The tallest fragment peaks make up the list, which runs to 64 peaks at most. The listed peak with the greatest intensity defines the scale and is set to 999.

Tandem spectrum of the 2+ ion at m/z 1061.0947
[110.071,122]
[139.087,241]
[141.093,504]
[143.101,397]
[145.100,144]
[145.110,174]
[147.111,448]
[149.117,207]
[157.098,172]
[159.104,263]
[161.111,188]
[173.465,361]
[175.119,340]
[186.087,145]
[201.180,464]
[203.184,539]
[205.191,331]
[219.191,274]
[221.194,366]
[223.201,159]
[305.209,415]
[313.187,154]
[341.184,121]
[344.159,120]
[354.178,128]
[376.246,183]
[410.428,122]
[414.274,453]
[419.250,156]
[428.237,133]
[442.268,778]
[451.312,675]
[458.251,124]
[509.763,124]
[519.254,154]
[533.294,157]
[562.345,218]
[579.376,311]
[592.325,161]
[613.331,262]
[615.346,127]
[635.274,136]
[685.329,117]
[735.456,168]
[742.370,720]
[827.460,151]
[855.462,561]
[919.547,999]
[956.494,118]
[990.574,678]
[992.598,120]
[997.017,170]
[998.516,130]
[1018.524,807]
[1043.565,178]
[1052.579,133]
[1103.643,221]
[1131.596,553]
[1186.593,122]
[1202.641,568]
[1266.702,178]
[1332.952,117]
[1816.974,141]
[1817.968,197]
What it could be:
1. [iTRAQ8plex]-HGNEIYIAPSGVQK[iTRAQ8plex], 0.99
Chemical formula: C81[13C]14H153N25[15N]2O27; Mass error: -4.3 ppm; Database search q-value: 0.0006; From protein: Methylthioribulose-1-phosphate dehydratase (APIP, A0A8D0KDE0); Protein positions: 52-65; Observed mass: 2120.175 Da
Assignments:
919.547 y6
1018.524 b6
442.268 b1
742.370 b4
990.574 y7
451.312 y1
1202.641 b8
855.462 b5
1131.596 b7
414.274 a1
305.209 cleaved tag
579.376 y2
613.331 b3
1103.643 y8
562.345 y2-NH3
1266.702 y9
157.098 int GV
735.456 y4
827.460 a5
1052.579 p-NH3²⁺
110.071 imm H

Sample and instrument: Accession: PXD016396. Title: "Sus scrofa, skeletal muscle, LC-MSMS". Species of origin: Sus scrofa domesticus. Conditions of this sample: run type: fraction series; strain: Duroc x Landrace x Large White crossbred; material: longissimus dorsi skeletal muscle; multiplexed diets: control (1.31% lysine), lysine deficiency (0.83% lysine), lysine rescue, pooled reference; fraction: 14. The digest was prepared with trypsin. For these measurements the instrument was Orbitrap Fusion and fragmentation was done by HCD.